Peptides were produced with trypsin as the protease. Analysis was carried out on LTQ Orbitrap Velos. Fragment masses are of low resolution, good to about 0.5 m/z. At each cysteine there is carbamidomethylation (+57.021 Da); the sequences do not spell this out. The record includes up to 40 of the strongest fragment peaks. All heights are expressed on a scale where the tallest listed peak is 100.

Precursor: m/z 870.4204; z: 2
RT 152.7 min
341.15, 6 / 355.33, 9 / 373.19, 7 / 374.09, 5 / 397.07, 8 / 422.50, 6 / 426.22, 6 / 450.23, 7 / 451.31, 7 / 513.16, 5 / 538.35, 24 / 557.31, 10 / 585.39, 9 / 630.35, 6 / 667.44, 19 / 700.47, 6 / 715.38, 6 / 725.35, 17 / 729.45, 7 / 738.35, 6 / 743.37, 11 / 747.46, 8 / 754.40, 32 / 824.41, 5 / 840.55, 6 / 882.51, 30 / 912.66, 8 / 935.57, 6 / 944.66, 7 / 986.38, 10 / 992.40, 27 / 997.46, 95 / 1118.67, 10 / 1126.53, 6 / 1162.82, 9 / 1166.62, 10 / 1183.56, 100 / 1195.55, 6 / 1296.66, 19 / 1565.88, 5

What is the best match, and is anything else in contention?
LGSDALWDQSESYLR
Assignment confidence: 0.99

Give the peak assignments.
1183.56 (y9) | 997.46 (y8) | 754.40 (y6) | 882.51 (y7) | 538.35 (y4) | 667.44 (y5) | 1296.66 (y10) | 725.35 (b7-H2O) | 743.37 (b7) | 557.31 (b6) | 986.38 (b9) | 1166.62 (y9-NH3) | 355.33 (b4-H2O) | 373.19 (b4) | 451.31 (y3) | 840.55 (b8-H2O) | 715.38 (a7) | 426.22 (b5-H2O) | 1565.88 (b14)

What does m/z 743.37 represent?
The ion b7 accounts for m/z 743.37: the first 7 residues (LGSDALW), charge 1+.

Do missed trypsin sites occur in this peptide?
No missed cleavages.